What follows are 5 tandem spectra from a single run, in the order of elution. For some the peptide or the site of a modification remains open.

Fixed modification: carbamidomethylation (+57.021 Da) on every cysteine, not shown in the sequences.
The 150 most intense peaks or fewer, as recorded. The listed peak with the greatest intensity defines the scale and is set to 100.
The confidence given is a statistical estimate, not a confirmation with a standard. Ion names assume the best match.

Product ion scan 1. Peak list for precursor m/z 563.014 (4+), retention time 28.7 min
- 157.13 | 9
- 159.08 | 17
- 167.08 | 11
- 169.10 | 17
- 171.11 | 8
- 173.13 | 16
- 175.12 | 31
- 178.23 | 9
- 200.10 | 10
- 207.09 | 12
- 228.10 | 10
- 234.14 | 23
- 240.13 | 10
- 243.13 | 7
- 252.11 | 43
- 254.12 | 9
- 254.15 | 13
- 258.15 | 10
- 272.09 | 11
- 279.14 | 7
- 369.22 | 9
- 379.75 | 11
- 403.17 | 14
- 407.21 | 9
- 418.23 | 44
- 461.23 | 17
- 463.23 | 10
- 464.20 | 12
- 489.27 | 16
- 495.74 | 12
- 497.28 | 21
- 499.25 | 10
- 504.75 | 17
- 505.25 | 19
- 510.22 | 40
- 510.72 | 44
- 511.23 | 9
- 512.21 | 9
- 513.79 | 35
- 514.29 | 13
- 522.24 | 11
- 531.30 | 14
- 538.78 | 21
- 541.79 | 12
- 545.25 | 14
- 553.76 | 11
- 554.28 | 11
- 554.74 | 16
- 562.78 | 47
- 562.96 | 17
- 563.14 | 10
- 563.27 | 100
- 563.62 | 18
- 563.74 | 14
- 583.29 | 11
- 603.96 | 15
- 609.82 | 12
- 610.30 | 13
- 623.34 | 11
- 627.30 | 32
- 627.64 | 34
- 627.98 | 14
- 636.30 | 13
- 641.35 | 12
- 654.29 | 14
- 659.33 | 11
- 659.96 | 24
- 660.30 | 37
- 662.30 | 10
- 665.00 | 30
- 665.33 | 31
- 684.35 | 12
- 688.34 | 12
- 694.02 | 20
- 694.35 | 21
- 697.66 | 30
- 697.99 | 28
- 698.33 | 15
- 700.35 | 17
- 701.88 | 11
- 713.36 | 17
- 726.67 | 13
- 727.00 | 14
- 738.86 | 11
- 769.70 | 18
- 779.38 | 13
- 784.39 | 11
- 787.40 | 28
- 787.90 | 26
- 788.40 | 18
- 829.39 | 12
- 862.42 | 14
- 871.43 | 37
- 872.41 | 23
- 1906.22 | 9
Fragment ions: 234.14 is y2 +SK; 418.23 is y4 +PS; 489.27 is y5 +A; 713.36 is y7 +SH; 784.39 is y8 +A; 871.43 is y9 +S; 504.75 is y10^2 +H; 609.82 is y12^2 +PL; 659.96 is y18^3; 697.66 is y19^3 +L; 726.67 is y20^3 +S; 159.08 is b2 +AS; 495.74 is y10-18^2; 254.15 is b3-18; 684.35 is b13-98^2; 407.21 is int(SRY); 505.25 is y10^2 13C; 660.30 is y18^3 13C; 697.99 is y19^3 13C; 698.33 is y19^3 13C2; 727.00 is y20^3 13C
Match: ASLASRYDS[Phospho]PLHSASHAPSSK
Est. probability: 0.80
Alternatives: ASLAS[Phospho]RYDSPLHSASHAPSSK (prob. 0.10); ASLASRY[Phospho]DSPLHSASHAPSSK (prob. 0.05)
Protein match: Actin-binding LIM protein 1 (Ablim1, Q8K4G5); Precursor neutral mass: 2248.027 Da

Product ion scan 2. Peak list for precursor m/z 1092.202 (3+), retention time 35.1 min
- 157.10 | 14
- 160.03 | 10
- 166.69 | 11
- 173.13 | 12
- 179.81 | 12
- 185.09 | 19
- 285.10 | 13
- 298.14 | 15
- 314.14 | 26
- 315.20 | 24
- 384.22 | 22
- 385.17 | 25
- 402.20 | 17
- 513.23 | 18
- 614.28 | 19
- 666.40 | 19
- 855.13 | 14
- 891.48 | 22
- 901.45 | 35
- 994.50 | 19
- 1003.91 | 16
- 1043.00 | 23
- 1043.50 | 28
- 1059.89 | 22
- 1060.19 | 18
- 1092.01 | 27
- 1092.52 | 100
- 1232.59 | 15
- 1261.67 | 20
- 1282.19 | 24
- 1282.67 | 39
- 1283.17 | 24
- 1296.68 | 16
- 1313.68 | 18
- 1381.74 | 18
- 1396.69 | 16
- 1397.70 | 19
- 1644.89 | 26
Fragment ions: 315.20 is y3 +PAK; 185.09 is b2 +SP; 314.14 is b3 +E; 385.17 is b4 +A; 513.23 is b5 +Q; 614.28 is b6 +T; 384.22 is y4-98; 666.40 is y12-98^2; 1644.89 is y15-98; 891.48 is y16-98^2; 1282.19 is y23-98^2; 157.10 is a2
Match: SPEAQTPVQEEAKHPTDIRPPEQVKS[Phospho]PAK
Est. probability: 0.90
Chemical formula: C138H225N40O50P; Protein match: Neurofilament heavy polypeptide (Nefh, P19246); Precursor neutral mass: 3273.584 Da

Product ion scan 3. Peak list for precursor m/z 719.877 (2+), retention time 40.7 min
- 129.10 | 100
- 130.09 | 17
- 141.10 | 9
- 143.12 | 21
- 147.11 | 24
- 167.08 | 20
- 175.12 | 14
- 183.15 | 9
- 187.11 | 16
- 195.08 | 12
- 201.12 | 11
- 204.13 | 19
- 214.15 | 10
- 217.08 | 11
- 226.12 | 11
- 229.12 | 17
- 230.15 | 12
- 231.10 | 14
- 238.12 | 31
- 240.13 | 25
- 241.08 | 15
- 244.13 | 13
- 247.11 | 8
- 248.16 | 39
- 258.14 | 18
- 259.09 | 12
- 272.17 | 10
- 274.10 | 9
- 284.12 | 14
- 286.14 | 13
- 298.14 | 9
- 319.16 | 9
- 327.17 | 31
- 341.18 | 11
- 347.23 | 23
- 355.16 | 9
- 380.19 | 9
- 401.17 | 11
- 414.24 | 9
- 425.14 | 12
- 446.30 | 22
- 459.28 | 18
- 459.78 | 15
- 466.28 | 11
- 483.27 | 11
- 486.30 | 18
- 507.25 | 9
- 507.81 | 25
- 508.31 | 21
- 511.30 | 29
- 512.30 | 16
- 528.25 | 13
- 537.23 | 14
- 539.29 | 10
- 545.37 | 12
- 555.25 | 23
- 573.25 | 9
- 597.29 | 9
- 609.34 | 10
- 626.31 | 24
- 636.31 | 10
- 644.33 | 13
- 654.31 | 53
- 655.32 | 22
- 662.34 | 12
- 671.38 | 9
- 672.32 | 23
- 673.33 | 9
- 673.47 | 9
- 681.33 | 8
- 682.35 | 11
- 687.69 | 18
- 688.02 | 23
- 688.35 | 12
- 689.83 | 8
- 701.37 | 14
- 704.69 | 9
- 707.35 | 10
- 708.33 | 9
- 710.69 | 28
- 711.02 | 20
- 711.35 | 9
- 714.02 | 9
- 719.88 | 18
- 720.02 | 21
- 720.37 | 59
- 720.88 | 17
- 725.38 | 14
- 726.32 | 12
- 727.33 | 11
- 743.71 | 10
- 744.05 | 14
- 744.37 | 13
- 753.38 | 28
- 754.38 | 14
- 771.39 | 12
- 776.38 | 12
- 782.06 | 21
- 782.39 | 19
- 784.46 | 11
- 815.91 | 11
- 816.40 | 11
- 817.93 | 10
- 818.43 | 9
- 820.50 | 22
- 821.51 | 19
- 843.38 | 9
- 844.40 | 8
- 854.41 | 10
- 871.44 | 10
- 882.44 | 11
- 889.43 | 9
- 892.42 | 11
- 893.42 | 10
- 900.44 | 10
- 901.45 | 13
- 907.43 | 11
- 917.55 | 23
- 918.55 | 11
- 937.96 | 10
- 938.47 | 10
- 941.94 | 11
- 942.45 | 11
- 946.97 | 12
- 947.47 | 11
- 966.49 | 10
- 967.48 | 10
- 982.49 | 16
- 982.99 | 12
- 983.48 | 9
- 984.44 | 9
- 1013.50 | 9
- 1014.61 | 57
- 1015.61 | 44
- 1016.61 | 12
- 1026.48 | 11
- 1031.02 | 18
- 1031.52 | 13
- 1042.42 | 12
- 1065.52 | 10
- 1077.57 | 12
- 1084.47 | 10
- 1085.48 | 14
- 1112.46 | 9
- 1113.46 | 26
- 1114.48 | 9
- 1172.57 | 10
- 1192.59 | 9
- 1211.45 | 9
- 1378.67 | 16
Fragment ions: 175.12 is y1 +R; 414.24 is y4 +PAA; 511.30 is y5 +P; 820.50 is y8 +PLV; 917.55 is y9 +P; 459.28 is y9^2; 1014.61 is y10 +P; 507.81 is y10^2; 244.13 is b2 +KD; 425.14 is b3 +T[Phospho]; 226.12 is b2-18; 327.17 is b3-98; 711.35 is precursor-17^2; 719.88 is precursor^2; 459.78 is y9^2 13C; 508.31 is y10^2 13C; 512.30 is y5 13C; 821.51 is y8 13C; 1015.61 is y10 13C; 1016.61 is y10 13C2
Match: KDT[Phospho]PPPLVPPAAR
Est. probability: 0.99
Chemical formula: C62H104N17O20P; Protein match: Methylosome protein WDR77 (Wdr77, Q99J09); Precursor neutral mass: 1437.739 Da

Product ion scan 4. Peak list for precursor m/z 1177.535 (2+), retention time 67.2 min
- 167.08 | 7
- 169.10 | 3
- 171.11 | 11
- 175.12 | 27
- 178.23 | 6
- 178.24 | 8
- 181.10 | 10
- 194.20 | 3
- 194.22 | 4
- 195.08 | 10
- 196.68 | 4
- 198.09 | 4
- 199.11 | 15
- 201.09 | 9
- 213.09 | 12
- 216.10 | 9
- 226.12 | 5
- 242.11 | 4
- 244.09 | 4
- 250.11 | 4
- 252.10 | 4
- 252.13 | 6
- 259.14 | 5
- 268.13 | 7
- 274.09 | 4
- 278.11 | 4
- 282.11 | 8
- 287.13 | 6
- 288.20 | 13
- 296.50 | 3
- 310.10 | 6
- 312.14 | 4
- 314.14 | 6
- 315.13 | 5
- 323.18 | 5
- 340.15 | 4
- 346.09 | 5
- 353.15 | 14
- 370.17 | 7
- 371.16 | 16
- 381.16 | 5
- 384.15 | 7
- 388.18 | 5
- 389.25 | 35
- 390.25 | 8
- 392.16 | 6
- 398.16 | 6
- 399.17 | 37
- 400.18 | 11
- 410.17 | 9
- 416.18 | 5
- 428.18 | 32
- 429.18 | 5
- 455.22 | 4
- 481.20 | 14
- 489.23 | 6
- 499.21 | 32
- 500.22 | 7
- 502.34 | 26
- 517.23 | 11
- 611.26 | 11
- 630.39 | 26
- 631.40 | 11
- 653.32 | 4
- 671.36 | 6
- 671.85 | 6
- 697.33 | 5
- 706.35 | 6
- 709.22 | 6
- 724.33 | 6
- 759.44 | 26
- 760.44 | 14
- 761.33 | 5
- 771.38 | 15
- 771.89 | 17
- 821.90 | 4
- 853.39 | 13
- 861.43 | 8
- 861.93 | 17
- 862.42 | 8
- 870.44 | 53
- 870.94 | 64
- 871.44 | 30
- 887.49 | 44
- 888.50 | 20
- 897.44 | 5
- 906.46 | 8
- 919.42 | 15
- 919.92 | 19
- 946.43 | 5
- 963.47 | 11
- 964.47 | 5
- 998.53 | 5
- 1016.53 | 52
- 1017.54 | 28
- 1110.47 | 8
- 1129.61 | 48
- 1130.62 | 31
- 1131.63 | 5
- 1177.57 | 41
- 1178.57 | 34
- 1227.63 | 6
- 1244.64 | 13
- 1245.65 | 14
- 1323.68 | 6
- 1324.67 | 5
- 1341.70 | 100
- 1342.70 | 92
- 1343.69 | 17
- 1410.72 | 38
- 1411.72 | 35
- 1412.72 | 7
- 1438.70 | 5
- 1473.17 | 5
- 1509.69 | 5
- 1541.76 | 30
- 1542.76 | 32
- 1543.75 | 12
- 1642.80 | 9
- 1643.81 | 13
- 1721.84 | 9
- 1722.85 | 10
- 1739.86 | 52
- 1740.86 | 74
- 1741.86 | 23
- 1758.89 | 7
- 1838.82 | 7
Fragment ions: 175.12 is y1 +R; 288.20 is y2 +I; 389.25 is y3 +T; 502.34 is y4 +L; 630.39 is y5 +Q; 759.44 is y6 +E; 887.49 is y7 +Q; 1016.53 is y8 +E; 1129.61 is y9 +L; 1244.64 is y10 +D; 1341.70 is y11 +P; 671.36 is y11^2; 919.42 is y15^2; 517.23 is b6; 998.53 is y8-18; 1227.63 is y10-17; 1323.68 is y11-18; 1410.72 is y12-98; 1541.76 is y13-98; 771.38 is y13-98^2; 1642.80 is y14-98; 821.90 is y14-98^2; 1739.86 is y15-98; 870.44 is y15-98^2; 946.43 is y16-17^2; 213.09 is b2-18; 314.14 is b3-18; 371.16 is b4-18; 428.18 is b5-18; 499.21 is b6-18; 489.23 is a6; 169.10 is int(AP); 171.11 is int(PT-28); 181.10 is int(PT-18); 198.09 is int(TGG-18); 199.11 is int(PT); 216.10 is int(TGG); 226.12 is int(GAP); 287.13 is int(TGGA); 455.22 is int(PDLE); 390.25 is y3 13C; 429.18 is b5-18 13C; 500.22 is b6-18 13C; 631.40 is y5 13C; 760.44 is y6 13C; 771.89 is y13-98^2 13C; 870.94 is y15-98^2 13C; 871.44 is y15-98^2 13C2; 888.50 is y7 13C; 919.92 is y15^2 13C; 1017.54 is y8 13C; 1130.62 is y9 13C; 1131.63 is y9 13C2; 1245.65 is y10 13C; 1342.70 is y11 13C; 1343.69 is y11 13C2; 1411.72 is y12-98 13C; 1412.72 is y12-98 13C2; 1542.76 is y13-98 13C; 1643.81 is y14-98 13C; 1740.86 is y15-98 13C; 1741.86 is y15-98 13C2
Match: ETTGGAPTMS[Phospho]PDLEQEQLTIR
Est. probability: 0.99
Chemical formula: C94H157N26O40PS; Protein match: Reticulon-3 (Rtn3, Q9ES97); Precursor neutral mass: 2353.055 Da

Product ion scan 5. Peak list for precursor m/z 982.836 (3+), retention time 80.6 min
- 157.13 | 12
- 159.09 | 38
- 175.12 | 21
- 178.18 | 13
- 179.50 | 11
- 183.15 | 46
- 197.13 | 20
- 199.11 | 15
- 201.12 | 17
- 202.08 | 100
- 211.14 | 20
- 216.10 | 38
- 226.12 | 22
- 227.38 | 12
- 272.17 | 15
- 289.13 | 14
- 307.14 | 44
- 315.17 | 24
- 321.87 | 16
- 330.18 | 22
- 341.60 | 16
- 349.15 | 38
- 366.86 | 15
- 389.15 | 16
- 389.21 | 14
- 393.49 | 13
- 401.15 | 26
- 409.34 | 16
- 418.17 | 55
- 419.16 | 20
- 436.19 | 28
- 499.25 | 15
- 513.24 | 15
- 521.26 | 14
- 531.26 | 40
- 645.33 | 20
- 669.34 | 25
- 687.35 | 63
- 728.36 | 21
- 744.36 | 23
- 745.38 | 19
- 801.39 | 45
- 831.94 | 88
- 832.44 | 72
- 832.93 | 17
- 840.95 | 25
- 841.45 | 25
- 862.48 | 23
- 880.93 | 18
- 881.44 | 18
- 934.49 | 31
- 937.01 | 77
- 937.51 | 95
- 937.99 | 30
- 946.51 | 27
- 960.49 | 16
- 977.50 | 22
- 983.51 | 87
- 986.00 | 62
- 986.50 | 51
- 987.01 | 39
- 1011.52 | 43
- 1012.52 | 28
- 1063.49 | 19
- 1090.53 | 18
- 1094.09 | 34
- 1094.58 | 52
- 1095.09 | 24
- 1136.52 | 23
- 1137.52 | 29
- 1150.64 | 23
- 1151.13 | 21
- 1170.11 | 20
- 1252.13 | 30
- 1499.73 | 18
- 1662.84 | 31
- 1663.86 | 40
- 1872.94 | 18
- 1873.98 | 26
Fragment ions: 307.14 is y2 +CK; 687.35 is y6; 744.36 is y7 +G; 801.39 is y8 +G; 1011.52 is y10 +PL; 880.93 is y16^2; 986.00 is y18^2 +PI; 202.08 is b2 +SN; 349.15 is b3 +F; 436.19 is b4 +S; 289.13 is y2-18; 669.34 is y6-18; 831.94 is y16-98^2; 937.01 is y18-98^2; 1094.09 is y21-98^2; 1150.64 is y22-98^2; 418.17 is b4-18; 531.26 is b5-18; 745.38 is b7-18; 183.15 is int(PI-28); 197.13 is int(VP); 201.12 is int(SL); 211.14 is int(PI); 216.10 is int(TN); 315.17 is int(TNV); 832.44 is y16-98^2 13C; 832.93 is y16-98^2 13C2; 881.44 is y16^2 13C; 937.51 is y18-98^2 13C; 986.50 is y18^2 13C; 1012.52 is y10 13C
Match: SNFSLLTNVPIPSNKRS[Phospho]PLGGPPSVCK
Est. probability: 0.75
Alternatives: SNFSLLTNVPIPS[Phospho]NKRSPLGGPPSVCK (prob. 0.15)
Protein match: 3',5'-cyclic-AMP phosphodiesterase 4A (Pde4a, O89084); Precursor neutral mass: 2945.486 Da

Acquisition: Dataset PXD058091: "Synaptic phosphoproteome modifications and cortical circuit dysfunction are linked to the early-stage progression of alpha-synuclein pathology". Material from Mus musculus was analysed. Mice were injected in the cortex or striatum with mouse alpha-synuclein preformed fibrils (PFFs) or monomeric alpha-synuclein as control to model early synucleinopathy. Phosphoproteomics of sensorimotor cortex homogenates 3 months post-injection compares PFF- versus monomer-injected animals for each injection site. Sample details: strain: C57; material: sensorimotor cortex homogenate; treatment: alpha-synuclein preformed fibrils; time: 3 months post-injection; extract: phosphopeptide enrichment (PolyMAC). Digestion of the proteins employed trypsin. MS2 spectra: HCD, acquired on Orbitrap Fusion Lumos.